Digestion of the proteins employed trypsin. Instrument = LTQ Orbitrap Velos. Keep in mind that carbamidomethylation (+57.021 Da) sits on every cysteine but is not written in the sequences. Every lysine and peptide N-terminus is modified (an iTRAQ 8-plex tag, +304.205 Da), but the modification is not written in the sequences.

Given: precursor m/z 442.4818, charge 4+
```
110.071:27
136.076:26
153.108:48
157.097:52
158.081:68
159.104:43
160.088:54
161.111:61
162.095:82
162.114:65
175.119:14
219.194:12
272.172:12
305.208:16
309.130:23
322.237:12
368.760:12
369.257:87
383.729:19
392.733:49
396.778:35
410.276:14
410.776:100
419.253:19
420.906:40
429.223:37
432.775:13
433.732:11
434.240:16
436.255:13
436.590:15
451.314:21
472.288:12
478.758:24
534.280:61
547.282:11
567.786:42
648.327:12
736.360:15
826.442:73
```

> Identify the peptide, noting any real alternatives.
1. NDVNGHPGAESLPR [firm, 99%]

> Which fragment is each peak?
  110.071 immonium H
  175.119 y1
  272.172 y2
  419.253 b1
  472.288 y4
  534.280 b2
  567.786 y11²⁺
  826.442 y8

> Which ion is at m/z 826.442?
That's y8 at m/z 826.442, in other words the last 8 residues (PGAESLPR), charge 1+.

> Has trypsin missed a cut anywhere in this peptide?
The peptide contains none.

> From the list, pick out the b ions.
b1 and b2.

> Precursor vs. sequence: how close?
Calculated m/z: 442.4826; error: -1.9 ppm.